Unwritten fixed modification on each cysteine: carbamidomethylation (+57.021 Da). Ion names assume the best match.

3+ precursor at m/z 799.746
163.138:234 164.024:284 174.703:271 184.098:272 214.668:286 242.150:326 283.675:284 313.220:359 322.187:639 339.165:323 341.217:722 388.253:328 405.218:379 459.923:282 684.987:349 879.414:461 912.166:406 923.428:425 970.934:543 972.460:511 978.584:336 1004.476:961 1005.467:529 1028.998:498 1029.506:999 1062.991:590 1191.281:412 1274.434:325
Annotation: b3+ 242.150, a4+ 313.220, y2+ 322.187, b4+ 341.217, y16++ 879.414, y18++ 972.460, y10+ 1004.476, y19++ 1028.998, b21-H2O++ 1029.506
Rank 1: AGLVIVSNYQYGKPGGTAPSDFR
ID confidence: 90%
Modifications: none | Elemental formula: C108H165N29O33 | Theoretical neutral mass: 2396.2125 Da | From protein: Twin-arginine translocation pathway signal (MSMEI_6634, I7FP48) | Protein's organism: Mycolicibacterium smegmatis

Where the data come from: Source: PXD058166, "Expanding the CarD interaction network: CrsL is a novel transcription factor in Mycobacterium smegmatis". The sample originates from Mycolicibacterium smegmatis. Sample conditions: material: cells; genotype: wild type (untagged); time: stationary phase (24 h); medium: Middlebrook 7H9 with 0.2% glycerol and 0.05% Tween 80; extract: anti-FLAG immunoprecipitation eluate. Digestion was done with trypsin. The spectra come from Orbitrap Fusion Lumos, and fragmentation was by HCD.